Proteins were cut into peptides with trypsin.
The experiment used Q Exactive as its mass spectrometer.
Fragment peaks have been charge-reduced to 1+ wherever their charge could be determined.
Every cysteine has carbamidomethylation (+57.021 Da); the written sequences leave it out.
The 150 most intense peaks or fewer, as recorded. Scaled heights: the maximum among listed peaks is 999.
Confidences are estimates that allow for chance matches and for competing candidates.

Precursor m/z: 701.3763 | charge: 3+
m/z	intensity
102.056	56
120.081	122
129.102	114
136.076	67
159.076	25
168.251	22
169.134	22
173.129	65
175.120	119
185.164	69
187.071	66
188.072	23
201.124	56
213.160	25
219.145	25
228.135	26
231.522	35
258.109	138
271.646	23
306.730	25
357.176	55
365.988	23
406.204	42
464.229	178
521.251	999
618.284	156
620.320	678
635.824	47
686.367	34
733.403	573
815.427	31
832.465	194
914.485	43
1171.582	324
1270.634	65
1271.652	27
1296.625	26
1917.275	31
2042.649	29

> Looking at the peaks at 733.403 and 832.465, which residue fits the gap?
The difference is 99.062, which corresponds to valine (V), residue mass 99.068.

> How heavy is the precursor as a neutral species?
2101.107 Da, the result of (m/z minus 1.00728) times 3.

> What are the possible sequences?
DAAVDLKEISEVVLVGGMTR - 99%

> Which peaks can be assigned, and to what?
102.06 is imm. E | 159.08 is a_2 | 173.13 is internal IS-CO | 175.12 is y_1 | 185.16 is internal VL-CO | 187.07 is b_2 | 201.12 is internal IS | 213.16 is internal VL | 258.11 is b_3 | 357.18 is b_4 | 464.23 is y_4 | 521.25 is y_5 | 620.32 is y_6 | 635.82 is b_12++ | 686.37 is y_13-H2O++ | 733.40 is y_7 | 832.47 is y_8 | 914.49 is y_17-NH3++ | 1171.58 is b_11 | 1270.63 is b_12

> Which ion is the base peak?
m/z 521.251, ion y_5, the last 5 residues (GGMTR), charge 1+.

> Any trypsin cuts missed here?
Cleavage was missed after K7, for a total of 1.

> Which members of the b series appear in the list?
b2, b3, b4, b11 and b12.

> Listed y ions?
y1, y4, y5, y6, y7 and y8.